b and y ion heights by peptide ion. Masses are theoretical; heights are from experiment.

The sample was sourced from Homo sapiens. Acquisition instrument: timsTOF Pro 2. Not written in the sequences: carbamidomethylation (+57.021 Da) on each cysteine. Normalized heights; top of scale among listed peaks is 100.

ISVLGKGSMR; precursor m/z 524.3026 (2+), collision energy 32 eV
300.192	26	b3
393.191	23	y3
450.213	35	y4
578.308	6	y5
635.329	100	y6
748.413	77	y7
847.482	15	y8
934.514	26	y9

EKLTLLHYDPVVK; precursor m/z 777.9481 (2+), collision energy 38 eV
258.145	85	b2
345.250	100	y3
371.229	42	b3
442.302	75	y4
472.277	49	b4
557.329	19	y5
585.361	55	b5
698.445	57	b6
720.393	53	y6
857.452	38	y7
970.536	19	y8
1083.620	19	y9
1113.594	45	b9
1184.667	19	y10
1297.751	75	y11
1309.715	25	b11
1408.783	19	b12

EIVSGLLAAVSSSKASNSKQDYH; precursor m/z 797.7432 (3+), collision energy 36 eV
243.134	62	b2
319.140	95	y2
342.202	76	b3
434.167	37	y3
486.256	17	b5
525.236	21	y9++
562.226	44	y4
599.340	34	b6
690.321	31	y5
712.424	19	b7
719.831	41	y13++
769.366	19	y14++
777.353	37	y6
783.461	39	b8
804.884	39	y15++
840.403	50	y16++
896.945	19	y17++
953.487	33	y18++
978.428	35	y8
981.998	28	y19++
1025.514	100	y20++
1075.048	56	y21++
1177.560	18	y10
1438.656	8	y13

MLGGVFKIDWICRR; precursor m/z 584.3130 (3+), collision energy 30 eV
359.175	30	b4
395.711	22	y5++
573.814	70	y8++
604.335	15	y4
647.348	74	y9++
696.882	36	y10++
725.393	100	y11++
753.904	59	y12++
790.414	53	y5
810.446	91	y13++

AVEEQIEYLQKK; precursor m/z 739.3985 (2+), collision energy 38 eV
300.155	77	b3
403.266	13	y3
429.198	65	b4
516.350	100	y4
557.257	55	b5
670.341	32	b6
679.414	53	y5
799.383	35	b7
808.456	37	y6
921.540	48	y7
1049.599	13	y8
1075.531	16	b9
1178.642	68	y9
1203.589	72	b10
1307.684	68	y10

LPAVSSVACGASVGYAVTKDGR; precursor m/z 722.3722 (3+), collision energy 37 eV
232.140	7	y2
282.181	41	b3
347.167	18	y3
475.262	18	y4
483.754	43	y9++
533.288	40	y10++
555.314	37	b6
576.310	44	y5
576.804	12	y11++
612.323	24	y12++
654.382	18	b7
675.378	11	y6
720.849	20	y14++
725.419	20	b8
746.416	25	y7
756.367	41	y15++
805.901	18	y16++
849.417	18	y17++
885.450	45	b9
892.933	50	y18++
909.479	9	y8
942.468	8	y19++
942.471	44	b10
966.500	100	y9
967.488	46	b20++
977.986	32	y20++
1013.508	15	b11
1026.513	19	y21++
1065.569	8	y10
1152.601	16	y11
1223.638	17	y12
1256.630	7	b14
1280.659	27	y13
1440.690	8	y14
1511.727	23	y15

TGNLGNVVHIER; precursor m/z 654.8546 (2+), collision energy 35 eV
273.119	48	b3
304.162	34	y2
417.246	50	y3
443.225	11	b5
554.305	100	y4
557.268	57	b6
653.373	71	y5
656.336	70	b7
752.441	52	y6
755.405	11	b8
866.484	52	y7
923.506	86	y8
1005.548	26	b10
1036.590	36	y9
1150.633	39	y10